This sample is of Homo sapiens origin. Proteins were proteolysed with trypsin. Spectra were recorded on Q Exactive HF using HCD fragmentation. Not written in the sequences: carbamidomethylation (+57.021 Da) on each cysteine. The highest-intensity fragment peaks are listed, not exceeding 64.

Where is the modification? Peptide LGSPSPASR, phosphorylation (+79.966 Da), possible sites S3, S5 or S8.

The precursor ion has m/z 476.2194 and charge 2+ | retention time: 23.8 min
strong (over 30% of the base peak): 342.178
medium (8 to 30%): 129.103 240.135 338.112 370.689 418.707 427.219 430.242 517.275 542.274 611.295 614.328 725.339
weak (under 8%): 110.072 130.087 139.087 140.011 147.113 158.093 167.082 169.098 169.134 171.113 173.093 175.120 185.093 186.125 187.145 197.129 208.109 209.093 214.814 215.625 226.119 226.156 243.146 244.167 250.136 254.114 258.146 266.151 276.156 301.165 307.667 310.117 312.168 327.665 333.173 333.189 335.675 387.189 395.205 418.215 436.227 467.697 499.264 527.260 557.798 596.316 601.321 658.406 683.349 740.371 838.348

The observation of b(3) at 338.112, y(5) at 517.275 and y(6) at 614.328 is consistent with S3 and inconsistent with S5. Checked against b(3) at 338.112, y(4) at 430.242 and y(6) at 614.328: S3 fits, no fit for S8. The modification is on S3: LGS[Phospho]PSPASR.

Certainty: 0.99
Identified fragments: 158.093: y(1)-NH3, 167.082: int(PS-H2O), 169.098: int(PA), 171.113: b(2), 175.120: y(1), 185.093: int(PS), 215.625: y(4)(2+), 240.135: b(3)-H3PO4, 250.136: y(5)-H2O(2+), 307.667: y(6)(2+), 310.117: a(3), 333.189: y(3), 338.112: b(3), 342.178: y(7)-H3PO4(2+), 370.689: y(8)-H3PO4(2+), 430.242: y(4), 499.264: y(5)-H2O, 517.275: y(5), 596.316: y(6)-H2O, 614.328: y(6), 683.349: y(7)-H3PO4, 740.371: y(8)-H3PO4, 838.348: y(8)